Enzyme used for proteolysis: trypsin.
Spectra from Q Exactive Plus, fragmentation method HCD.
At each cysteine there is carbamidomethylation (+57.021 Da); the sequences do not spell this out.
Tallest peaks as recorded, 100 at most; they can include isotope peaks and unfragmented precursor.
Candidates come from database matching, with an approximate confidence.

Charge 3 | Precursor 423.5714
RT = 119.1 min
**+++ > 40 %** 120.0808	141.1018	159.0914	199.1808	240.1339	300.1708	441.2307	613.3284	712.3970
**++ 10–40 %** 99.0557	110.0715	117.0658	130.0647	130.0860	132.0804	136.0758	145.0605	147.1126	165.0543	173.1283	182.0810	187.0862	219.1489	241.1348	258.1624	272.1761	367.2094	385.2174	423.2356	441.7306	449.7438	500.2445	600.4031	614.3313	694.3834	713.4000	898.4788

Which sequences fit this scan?
GSLLWVLDHTK
Confidence: 0.99

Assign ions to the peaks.
y5+ 613.33, y6+ 712.40, immonium W 159.09, b3-H2O+ 240.13, int(LW) 300.17, y7-NH3++ 441.23, y7+ 898.48, a2+ 117.07, y3+ 385.22, int(LW-CO) 272.18, b2+ 145.06, y1+ 147.11, y4+ 500.24, y5+ iso1 614.33, immonium H 110.07, y6+ iso1 713.40, y6-H2O+ 694.38, y7++ 449.74, y7-NH3++ iso1 441.73, y3-H2O+ 367.21, b3-H2O+ iso1 241.13, y1-NH3+ 130.09

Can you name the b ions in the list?
b2.

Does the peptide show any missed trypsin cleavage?
No.